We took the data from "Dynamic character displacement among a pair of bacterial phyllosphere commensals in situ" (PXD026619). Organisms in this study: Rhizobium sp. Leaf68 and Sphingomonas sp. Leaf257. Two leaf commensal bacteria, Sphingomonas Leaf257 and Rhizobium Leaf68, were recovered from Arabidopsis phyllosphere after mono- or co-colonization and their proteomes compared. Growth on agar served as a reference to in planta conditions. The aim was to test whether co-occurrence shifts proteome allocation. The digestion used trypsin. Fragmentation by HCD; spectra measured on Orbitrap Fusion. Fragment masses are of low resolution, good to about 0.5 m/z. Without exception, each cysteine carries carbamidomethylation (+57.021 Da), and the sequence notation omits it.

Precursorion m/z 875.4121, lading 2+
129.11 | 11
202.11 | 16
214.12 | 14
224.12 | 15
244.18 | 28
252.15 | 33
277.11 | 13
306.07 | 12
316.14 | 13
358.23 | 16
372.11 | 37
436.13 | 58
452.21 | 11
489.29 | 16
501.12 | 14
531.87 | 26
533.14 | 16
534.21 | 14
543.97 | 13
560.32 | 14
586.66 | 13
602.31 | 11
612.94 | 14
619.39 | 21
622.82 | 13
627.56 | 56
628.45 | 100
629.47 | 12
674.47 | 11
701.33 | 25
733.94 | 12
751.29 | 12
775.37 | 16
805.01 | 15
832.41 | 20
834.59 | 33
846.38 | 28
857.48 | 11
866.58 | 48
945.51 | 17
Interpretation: QLM(+15.99)ETGEVATNAMNPK
Est. probability: 99%
Alternatives: none in contention
Formula: C71H120N20O27S2; Precursor error: +1.3 ppm; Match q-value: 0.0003
Assigned peaks: 129.11 [y1-H2O], 214.12 [a2], 224.12 [b2-H2O], 244.18 [y2], 358.23 [y3], 372.11 [b3-NH3], 489.29 [y4], 501.12 [b4-NH3], 560.32 [y5], 602.31 [b5-NH3], 619.39 [b5], 674.47 [y6], 775.37 [y7], 846.38 [y8], 866.58 [precursor-H2O^2], 945.51 [y9]